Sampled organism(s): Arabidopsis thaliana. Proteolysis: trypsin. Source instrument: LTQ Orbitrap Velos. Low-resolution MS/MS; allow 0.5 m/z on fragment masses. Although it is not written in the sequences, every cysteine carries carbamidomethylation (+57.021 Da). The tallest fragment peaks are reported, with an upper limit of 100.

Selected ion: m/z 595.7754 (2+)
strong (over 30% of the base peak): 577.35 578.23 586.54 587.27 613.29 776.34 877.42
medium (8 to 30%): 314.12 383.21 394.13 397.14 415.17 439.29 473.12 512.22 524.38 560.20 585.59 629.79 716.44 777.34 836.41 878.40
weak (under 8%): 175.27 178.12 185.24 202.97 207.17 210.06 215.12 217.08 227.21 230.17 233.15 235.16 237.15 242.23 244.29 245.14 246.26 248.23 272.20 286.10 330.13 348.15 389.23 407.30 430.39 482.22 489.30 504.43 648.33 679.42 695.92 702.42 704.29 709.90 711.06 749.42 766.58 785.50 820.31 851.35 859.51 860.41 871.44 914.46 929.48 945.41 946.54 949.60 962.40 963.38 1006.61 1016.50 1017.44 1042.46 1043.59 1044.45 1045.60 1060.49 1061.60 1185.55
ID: [Formyl]-DAVTYTEHAR
ID confidence: very likely
Monoisotopic mass: 1189.5364 Da | Precursor mass error: -0.1 ppm | Bonds covered: 9 of 9 | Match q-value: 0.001
Labelled peaks:
215.12,b2
246.26,y2
286.10,a3
314.12,b3
383.21,y3
397.14,b4-H2O
415.17,b4
439.29,y7(2+)
473.12,b8(2+)
512.22,y4
524.38,y9(2+)
560.20,b5-H2O
586.54,precursor-H2O(2+)
613.29,y5
679.42,b6
776.34,y6
777.34,y6 isotope
877.42,y7
878.40,y7 isotope
945.41,b8
946.54,b8 isotope
1016.50,b9
1017.44,b9 isotope